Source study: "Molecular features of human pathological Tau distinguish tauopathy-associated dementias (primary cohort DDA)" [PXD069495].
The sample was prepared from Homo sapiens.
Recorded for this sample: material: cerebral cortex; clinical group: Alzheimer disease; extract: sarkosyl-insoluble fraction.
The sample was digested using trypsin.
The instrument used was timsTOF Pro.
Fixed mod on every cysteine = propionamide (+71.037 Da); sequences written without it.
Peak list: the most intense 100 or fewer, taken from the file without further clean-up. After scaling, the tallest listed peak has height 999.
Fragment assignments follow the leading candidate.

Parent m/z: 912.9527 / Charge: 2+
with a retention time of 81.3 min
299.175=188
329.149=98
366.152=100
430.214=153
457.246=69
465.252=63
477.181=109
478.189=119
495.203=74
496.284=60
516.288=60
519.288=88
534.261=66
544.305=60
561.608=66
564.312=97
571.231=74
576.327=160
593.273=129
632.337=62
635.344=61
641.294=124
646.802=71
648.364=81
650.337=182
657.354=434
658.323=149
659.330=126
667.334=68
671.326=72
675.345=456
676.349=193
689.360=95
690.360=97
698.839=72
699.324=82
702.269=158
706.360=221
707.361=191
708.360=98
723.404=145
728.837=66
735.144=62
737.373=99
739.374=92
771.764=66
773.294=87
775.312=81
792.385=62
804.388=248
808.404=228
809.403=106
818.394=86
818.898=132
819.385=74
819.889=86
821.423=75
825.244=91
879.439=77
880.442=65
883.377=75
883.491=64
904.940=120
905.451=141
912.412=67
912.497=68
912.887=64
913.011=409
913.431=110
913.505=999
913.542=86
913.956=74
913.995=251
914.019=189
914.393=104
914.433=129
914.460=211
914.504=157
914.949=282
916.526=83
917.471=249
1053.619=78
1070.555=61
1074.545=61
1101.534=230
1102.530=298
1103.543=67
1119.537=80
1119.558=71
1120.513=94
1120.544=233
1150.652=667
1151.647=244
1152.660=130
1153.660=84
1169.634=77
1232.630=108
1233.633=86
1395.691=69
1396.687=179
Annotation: 1102.530 = y10-17, 917.471 = y9, 804.388 = y8, 1101.534 = y10-18, 706.360 = b6, 707.361 = b6 13C, 299.175 = b3, 430.214 = b4, 593.273 = b5, 1232.630 = y11, 366.152 = int AMY, 708.360 = b6 13C2, 689.360 = y7, 1233.633 = y11 13C, 1119.537 = y10, 457.246 = y4-17, 1395.691 = y12, 632.337 = y6
ID: VQAMYIW(ox)IDGTGEGLR
Conf.: probable
Formula: C81H125N21O25S; Calculated mass: 1823.8876 Da; Precursor error: +1.8 ppm; Intensity explained: 19%; Bonds covered: 8 of 15; Stretches of unproven order: V1-A3, T11-R16